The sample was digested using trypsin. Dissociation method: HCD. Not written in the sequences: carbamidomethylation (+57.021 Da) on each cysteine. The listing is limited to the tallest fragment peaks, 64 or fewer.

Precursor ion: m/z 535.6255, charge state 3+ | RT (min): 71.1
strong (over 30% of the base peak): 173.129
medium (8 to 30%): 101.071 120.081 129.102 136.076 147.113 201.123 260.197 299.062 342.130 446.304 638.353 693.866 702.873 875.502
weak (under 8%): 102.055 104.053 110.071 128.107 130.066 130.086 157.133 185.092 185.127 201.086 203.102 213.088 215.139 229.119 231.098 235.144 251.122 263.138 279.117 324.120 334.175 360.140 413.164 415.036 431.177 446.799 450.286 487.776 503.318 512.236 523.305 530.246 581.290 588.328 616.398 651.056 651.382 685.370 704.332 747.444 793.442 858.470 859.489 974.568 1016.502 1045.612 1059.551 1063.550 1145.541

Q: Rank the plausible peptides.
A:
1. TVETEAVQMLKDIK: 0.99

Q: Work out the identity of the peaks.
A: y1 +K 147.113, y2 +I 260.197, y4 +KD 503.318, y5 +L 616.398, y6 +M 747.444, y7 +Q 875.502, y8 +V 974.568, y9 +A 1045.612, y9 2+ 523.305, y11 2+ +TE 638.353, y12 2+ +E 702.873, b2 +TV 201.123, y1-H2O 129.102, y1-NH3 130.086, y7-NH3 858.470, y12-H2O 2+ 693.866, a2 173.129, int EA 201.086, int ET-CO 203.102, int ET-H2O 213.088, int VE 229.119, int ET 231.098, int ETE-H2O 342.130, int ETE 360.140, int ETEA 431.177, immonium Q 101.071, immonium E 102.055, immonium M 104.053